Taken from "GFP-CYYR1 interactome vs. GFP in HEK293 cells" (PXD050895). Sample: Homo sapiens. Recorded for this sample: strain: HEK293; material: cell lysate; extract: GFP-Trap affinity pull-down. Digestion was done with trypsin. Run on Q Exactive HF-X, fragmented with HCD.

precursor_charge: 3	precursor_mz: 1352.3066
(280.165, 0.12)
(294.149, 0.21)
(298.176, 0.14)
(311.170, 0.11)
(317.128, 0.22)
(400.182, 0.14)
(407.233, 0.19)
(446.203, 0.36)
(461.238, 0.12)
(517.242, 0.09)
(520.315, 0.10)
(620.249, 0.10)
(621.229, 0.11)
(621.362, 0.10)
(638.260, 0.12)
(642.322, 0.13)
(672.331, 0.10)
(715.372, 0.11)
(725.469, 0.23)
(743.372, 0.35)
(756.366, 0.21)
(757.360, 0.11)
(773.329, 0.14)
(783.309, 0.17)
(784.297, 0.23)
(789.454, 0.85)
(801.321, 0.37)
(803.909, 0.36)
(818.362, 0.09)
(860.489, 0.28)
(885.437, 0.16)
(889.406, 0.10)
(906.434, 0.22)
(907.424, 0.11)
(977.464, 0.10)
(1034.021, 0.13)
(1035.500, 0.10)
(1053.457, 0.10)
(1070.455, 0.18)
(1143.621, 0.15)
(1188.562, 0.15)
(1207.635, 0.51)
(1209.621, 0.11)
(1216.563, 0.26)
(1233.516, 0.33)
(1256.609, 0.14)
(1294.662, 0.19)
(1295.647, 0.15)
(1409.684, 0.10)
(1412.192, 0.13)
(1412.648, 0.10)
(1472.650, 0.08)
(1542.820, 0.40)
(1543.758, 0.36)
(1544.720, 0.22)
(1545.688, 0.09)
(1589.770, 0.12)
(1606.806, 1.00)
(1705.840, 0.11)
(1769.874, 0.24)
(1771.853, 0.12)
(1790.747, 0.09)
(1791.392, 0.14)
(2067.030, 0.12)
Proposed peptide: NMAYTGYPTAYPAAAPAYNPSLYPTNSPSYAPATLLM(ox)K
Estimated probability: 0.90
Alternative assignments: n/a
PTMs: oxidation on M37
Formula: C186H272N42O56S2
Theoretical neutral mass: 4053.9169 Da
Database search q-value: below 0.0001
Precursor neutral mass: 4053.898 Da
Fragment ions: y2 (294.15), y3 (407.23), y4 (520.32), y5 (621.36), y7 (789.45), y8 (860.49), y11 (1207.64), y12 (1294.66), y15 (1606.81), y15^2 (803.91), y16 (1769.87), y16^2 (885.44), y19 (2067.03), y19^2 (1034.02), y23^2 (1256.61), b3 (317.13), b6 (638.26), b7 (801.32), b10 (1070.46), b11 (1233.52), b14 (1472.65), y15-CH4SO (1542.82), y15-NH3 (1589.77), b6-H2O (620.25), b6-NH3 (621.23), b7-H2O (783.31), b7-NH3 (784.30), a7 (773.33), PSL-H2O internal (280.17), PSL internal (298.18), PAAA internal (311.17), PTNS internal (400.18), PAYN internal (446.20), PSLY internal (461.24)